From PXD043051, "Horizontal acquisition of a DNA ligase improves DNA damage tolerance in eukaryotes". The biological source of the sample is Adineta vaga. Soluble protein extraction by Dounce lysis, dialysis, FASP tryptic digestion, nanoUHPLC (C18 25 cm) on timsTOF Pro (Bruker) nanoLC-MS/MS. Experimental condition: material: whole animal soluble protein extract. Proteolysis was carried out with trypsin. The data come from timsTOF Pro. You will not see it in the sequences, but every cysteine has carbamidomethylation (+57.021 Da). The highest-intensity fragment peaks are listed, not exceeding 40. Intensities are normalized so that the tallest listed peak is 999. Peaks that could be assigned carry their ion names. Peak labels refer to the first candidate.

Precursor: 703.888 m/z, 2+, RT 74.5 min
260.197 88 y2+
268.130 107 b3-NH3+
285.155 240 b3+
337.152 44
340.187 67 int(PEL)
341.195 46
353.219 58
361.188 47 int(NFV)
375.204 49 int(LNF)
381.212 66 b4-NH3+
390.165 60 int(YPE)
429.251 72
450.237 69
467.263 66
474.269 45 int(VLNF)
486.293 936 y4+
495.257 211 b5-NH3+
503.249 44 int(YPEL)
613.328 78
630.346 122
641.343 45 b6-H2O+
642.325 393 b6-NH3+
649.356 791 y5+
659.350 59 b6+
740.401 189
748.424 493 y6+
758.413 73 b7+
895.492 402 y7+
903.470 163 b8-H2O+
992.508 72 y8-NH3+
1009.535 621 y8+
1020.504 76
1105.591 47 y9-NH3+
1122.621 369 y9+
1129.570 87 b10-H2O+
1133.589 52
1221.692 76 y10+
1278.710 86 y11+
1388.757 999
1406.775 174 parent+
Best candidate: QGVLNFVYPELK (confidence 99%)
Modified residues: none; Chemical formula: C67H103N15O18; Bonds covered: 9 of 11; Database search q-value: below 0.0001; Neutral mass: 1405.761 Da